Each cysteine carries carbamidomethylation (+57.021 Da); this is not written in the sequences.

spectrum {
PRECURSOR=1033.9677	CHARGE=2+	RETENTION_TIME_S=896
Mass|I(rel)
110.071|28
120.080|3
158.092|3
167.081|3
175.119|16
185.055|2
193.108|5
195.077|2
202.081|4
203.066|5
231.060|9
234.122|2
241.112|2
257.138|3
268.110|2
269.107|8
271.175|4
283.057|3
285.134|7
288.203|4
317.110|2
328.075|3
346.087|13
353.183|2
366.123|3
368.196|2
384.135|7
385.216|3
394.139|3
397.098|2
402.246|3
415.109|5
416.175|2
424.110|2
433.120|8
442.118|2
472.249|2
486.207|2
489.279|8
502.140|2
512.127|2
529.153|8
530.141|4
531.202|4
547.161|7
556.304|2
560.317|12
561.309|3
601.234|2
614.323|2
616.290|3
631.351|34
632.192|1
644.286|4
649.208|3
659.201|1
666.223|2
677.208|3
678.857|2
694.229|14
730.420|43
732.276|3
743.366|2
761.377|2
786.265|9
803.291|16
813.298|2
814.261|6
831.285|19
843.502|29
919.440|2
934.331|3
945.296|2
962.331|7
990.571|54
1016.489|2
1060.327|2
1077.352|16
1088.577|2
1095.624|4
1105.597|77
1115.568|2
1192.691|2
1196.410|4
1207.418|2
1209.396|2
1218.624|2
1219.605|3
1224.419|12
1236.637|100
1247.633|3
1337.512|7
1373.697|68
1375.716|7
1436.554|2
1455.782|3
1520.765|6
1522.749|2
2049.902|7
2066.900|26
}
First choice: DDDSNFHMDFIVAASNLR, 0.99
Modifications: none
Elemental formula: C88H131N25O31S
Error: +2.2 ppm
Explained intensity: 83%
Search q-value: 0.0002
Observed mass: 2065.921 Da
Marked peaks: Imm-H at 110.07, Imm-F at 120.08, y1-NH3 at 158.09, y1 at 175.12, internal SN at 202.08, a2 at 203.07, b2 at 231.06, internal HM-CO at 241.11, internal FH-CO at 257.14, internal HM at 269.11, y2-NH3 at 271.18, internal FH at 285.13, y2 at 288.20, internal DSN at 317.11, b3-H2O at 328.08, b3 at 346.09, internal HMD at 384.14, y3-NH3 at 385.22, internal MDF at 394.14, y3 at 402.25, b4-H2O at 415.11, internal FHM at 416.18, b4 at 433.12, y4-NH3 at 472.25, internal SNFH at 486.21, y4 at 489.28, b5-H2O at 529.15, b5-NH3 at 530.14, internal FHMD at 531.20, b5 at 547.16, y5 at 560.32, y6-NH3 at 614.32, y6 at 631.35, b6-NH3 at 677.21, b6 at 694.23, y7 at 730.42, a7 at 803.29, b7-NH3 at 814.26, b7 at 831.29, y8 at 843.50, a8 at 934.33, b8-NH3 at 945.30, b8 at 962.33, y9 at 990.57, b9-NH3 at 1060.33, b9 at 1077.35, y10-NH3 at 1088.58, y10 at 1105.60, y11-H2O at 1218.62, y11-NH3 at 1219.61, b10 at 1224.42, y11 at 1236.64, b11 at 1337.51, y12 at 1373.70, y13 at 1520.77

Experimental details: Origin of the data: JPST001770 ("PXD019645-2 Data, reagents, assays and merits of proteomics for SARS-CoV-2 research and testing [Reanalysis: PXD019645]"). Protein cleavage by trypsin. Measurements were performed with Orbitrap Fusion Lumos as the instrument.